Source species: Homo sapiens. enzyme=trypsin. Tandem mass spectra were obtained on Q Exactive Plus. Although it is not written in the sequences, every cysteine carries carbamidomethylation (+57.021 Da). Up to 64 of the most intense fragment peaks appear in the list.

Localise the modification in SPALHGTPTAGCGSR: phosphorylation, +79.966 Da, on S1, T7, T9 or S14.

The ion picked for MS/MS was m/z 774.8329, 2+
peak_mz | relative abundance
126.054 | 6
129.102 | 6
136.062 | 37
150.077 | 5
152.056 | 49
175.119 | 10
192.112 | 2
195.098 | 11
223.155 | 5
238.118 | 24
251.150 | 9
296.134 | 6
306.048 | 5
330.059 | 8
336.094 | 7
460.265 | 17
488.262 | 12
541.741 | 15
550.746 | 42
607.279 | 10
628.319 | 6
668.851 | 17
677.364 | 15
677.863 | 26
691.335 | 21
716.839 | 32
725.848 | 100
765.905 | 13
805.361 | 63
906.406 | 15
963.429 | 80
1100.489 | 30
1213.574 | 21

Modification at S1 explains y11 2+ at 550.746, y10 at 963.429 and y11 at 1100.489; modification at T7 does not. The modification must be on S1, not on T9, to fit y11 2+ at 550.746, y8 at 805.361 and y10 at 963.429. y11 2+ at 550.746, y8 at 805.361 and y10 at 963.429 will fit S1 but will not fit S14. So it is S1: S[Phospho]PALHGTPTAGCGSR.

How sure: confident
Peaks accounted for:
175.119,y1
223.155,int(LH-CO)
238.118,b3-H3PO4
251.150,int(LH)
296.134,int(HGT)
336.094,b3
488.262,b5-H3PO4
541.741,y11-H2O 2+
550.746,y11 2+
691.335,y14 2+
725.848,prec-H3PO4 2+
805.361,y8
906.406,y9
963.429,y10
1100.489,y11
1213.574,y12